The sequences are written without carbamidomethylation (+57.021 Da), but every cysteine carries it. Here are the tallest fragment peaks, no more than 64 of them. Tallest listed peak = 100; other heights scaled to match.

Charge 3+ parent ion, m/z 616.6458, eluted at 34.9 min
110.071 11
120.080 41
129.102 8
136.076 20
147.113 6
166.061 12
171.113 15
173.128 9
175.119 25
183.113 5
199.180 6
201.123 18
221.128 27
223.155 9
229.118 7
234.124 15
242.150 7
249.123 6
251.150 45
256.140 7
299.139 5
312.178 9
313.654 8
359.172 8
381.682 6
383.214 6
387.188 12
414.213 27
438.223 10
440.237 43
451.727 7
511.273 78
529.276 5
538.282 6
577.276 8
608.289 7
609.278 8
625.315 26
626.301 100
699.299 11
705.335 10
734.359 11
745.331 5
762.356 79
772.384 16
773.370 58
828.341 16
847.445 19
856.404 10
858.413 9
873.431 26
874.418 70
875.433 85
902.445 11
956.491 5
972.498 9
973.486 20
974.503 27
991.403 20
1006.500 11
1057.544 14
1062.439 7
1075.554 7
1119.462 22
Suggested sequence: LHYYQGLVTFN[+0.9840]AGAHR, 0.99
Modified residues: deamidation on N11 | Theoretical neutral mass: 1846.9115 Da | Intensity explained: 79% | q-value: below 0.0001 | Observed mass: 1846.916 Da | Residues whose order the peaks leave open: L1-H2
Identified fragments:
- y6, 626.30
- b7, 875.43
- b6, 762.36
- y5, 511.27
- y8, 874.42
- y7, 773.37
- b2, 251.15
- y4, 440.24
- Imm-F, 120.08
- b8, 974.50
- int. TF-CO, 221.13
- b3, 414.21
- y1, 175.12
- Imm-Y, 136.08
- y9, 973.49
- a7, 847.45
- int. VT, 201.12
- int. GL, 171.11
- b9-H2O, 1057.54
- y7++, 387.19
- a6, 734.36
- Imm-H, 110.07
- b5, 705.34
- y8-H2O, 856.40
- b7++, 438.22
- b7-NH3, 858.41
- a2, 223.16
- int. VT-CO, 173.13
- y2, 312.18
- y6++, 313.65
- y6-NH3, 609.28
- b4, 577.28
- y5++, 256.14
- b9, 1075.55
- b9++, 538.28
- int. TF, 249.12
- b6++, 381.68
- y3, 383.21
- b6-NH3, 745.33
- int. VT-H2O, 183.11
- b9-H2O++, 529.28
- b8-H2O, 956.49

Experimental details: The sample was obtained from Prevotella intermedia ATCC 25611 = DSM 20706. The study characterises C-terminal glycosylation and signal cleavage of type IX secretion system cargo proteins in Prevotella intermedia, which carry short or long C-terminal signal domains. Membrane and outer membrane vesicle fractions were partially deglycosylated, separated by SDS-PAGE into gel segments and analysed by LC-MS/MS; culture fluid proteins below 10 kDa were analysed to locate cleavage sites. Conditions of this sample: strain: ATCC 25611; medium: brain-heart infusion and tryptic soy broth with hemin, vitamin K and cysteine; time: 24 h growth. Digestion of the proteins employed trypsin. The experiment used Orbitrap Fusion Lumos as its mass spectrometer.